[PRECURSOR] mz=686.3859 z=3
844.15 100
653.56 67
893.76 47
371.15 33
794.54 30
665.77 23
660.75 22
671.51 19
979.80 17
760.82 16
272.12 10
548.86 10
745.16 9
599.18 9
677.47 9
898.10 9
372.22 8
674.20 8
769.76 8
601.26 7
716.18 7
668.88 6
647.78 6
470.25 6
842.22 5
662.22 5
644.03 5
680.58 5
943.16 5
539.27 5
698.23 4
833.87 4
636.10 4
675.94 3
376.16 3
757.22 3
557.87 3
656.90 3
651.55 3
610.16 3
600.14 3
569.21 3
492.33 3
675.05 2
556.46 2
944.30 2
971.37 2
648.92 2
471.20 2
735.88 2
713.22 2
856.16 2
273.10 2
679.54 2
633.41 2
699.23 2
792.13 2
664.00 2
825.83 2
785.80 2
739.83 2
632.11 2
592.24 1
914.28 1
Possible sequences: {"[TMT6plex]-TVNELQSLSSAEVVVPR": 0.90}
Formula: C86[13C]4H154N23[15N]O30
Monoisotopic mass: 2056.1367 Da
Precursor mass error: -0.4 ppm
Intensity explained: 49%
Cleavages seen: 7 of 16
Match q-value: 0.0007
Protein: Insulin-like growth factor 2 mRNA-binding protein 3 (Igf2bp3, Q9CPN8)
Residues: 509-525
Observed mass: 2056.136 Da
Order not shown by the fragments: T1-L8, S10-A11, P16-R17
Marked peaks:
mz,ion
272.12,y2
371.15,y3
470.25,y4
569.21,y5
698.23,y6
557.87,b8++
601.26,b9++
745.16,b12++
794.54,b13++
844.15,b14++
893.76,b15++
548.86,b8-H2O++
671.51,b11-H2O++
372.22,y3 isotope
471.20,y4 isotope
699.23,y6 isotope

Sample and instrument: Species: Mus musculus. Proteins were proteolysed with trypsin. These are CID spectra. Fragment m/z values are accurate only to about 0.5.